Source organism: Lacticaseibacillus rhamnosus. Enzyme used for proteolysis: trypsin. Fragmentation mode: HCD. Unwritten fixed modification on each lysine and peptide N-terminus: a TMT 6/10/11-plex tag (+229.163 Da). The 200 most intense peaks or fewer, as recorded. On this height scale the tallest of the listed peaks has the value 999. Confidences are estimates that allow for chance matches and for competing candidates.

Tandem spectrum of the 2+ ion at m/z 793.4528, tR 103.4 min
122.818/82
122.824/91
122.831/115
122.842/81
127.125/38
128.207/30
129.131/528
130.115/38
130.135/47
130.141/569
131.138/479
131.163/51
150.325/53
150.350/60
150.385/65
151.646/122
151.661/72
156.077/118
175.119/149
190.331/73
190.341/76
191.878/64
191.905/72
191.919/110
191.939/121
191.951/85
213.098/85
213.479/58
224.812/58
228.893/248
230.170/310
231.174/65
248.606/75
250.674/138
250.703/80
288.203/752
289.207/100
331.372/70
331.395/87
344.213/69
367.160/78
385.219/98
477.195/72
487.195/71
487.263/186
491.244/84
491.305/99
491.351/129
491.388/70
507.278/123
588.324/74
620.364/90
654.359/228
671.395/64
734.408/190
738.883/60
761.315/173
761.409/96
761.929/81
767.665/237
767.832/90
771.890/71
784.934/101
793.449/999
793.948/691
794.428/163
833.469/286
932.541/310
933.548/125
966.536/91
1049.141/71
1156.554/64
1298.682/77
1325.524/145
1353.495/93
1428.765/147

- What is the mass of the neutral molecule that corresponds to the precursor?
  It comes to 1584.891 Da, via (m/z − 1.00728) × 2.

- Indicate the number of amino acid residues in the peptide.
  Its length is 12 residues.

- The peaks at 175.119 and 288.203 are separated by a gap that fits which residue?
  Difference 113.084, in line with leucine or isoleucine (L/I) (residue mass 113.084).

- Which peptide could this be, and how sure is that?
  NYINVVPPGDIR
ID confidence: confident

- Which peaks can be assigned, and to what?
  793.449,precursor++
288.203,y2+
793.948,precursor++ M+1
130.141,reporter ion
129.131,reporter ion
131.138,reporter ion
932.541,b6+
230.170,tag ion
833.469,b5+
654.359,y6+
734.408,b4+
175.119,y1+
933.548,b6+ M+1
507.278,b2+
784.934,precursor-NH3++
289.207,y2+ M+1
385.219,y3-H2O+
966.536,y9+
620.364,b3+
367.160,PPGD internal
1298.682,b10+
344.213,b1+
231.174,tag ion M+1
130.135,reporter ion
127.125,reporter ion

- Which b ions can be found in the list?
  b1, b2, b3, b4, b5, b6 and b10.

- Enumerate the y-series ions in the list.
  y1, y2, y6 and y9.